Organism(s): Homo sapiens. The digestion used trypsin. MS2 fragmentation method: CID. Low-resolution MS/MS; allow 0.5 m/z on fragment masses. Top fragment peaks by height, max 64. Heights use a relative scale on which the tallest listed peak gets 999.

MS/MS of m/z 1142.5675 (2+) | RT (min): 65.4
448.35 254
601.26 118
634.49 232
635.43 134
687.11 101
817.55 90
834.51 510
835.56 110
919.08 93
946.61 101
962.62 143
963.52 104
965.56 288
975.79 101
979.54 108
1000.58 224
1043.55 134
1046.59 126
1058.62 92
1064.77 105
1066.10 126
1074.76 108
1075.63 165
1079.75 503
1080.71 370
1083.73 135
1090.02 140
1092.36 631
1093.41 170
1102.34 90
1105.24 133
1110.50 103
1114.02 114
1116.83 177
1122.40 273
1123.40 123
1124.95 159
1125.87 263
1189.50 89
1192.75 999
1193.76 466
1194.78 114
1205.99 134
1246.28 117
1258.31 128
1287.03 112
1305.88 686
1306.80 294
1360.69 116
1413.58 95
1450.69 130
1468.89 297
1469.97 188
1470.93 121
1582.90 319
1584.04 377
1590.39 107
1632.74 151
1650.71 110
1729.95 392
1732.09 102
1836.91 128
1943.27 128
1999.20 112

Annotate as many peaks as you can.
y4 (448.35) | y5 +W (634.49) | y7 +SL (834.51) | y8 +M (965.56) | y9 +N (1079.75) | y10 +L (1192.75) | y11 +I (1305.88) | y12 +Y (1468.89) | y13 +N (1582.90) | y14 +F (1729.95) | y17 +GPD (1999.20) | y18 2+ +S (1043.55) | y19 2+ +P (1092.36) | b9 (979.54) | b13 (1450.69) | b15 +SL (1650.71) | b16 +W (1836.91) | y7-NH3 (817.55) | b10-NH3 (1075.63) | b15-H2O (1632.74) | y7 isotope (835.56) | y9 isotope (1080.71) | y10 isotope (1193.76) | y11 isotope (1306.80) | y12 isotope (1469.97) | y13 isotope (1584.04)

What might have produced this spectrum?
TPSGPDFNYILNMSLWSLTK - very high, 99%

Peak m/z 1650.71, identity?
m/z 1650.71 = b15; the first 15 residues (TPSGPDFNYILNMSL), charge 1+.

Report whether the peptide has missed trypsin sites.
There are none.

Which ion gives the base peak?
Peak at m/z 1192.75, assigned y10: the last 10 residues (LNMSLWSLTK), charge 1+.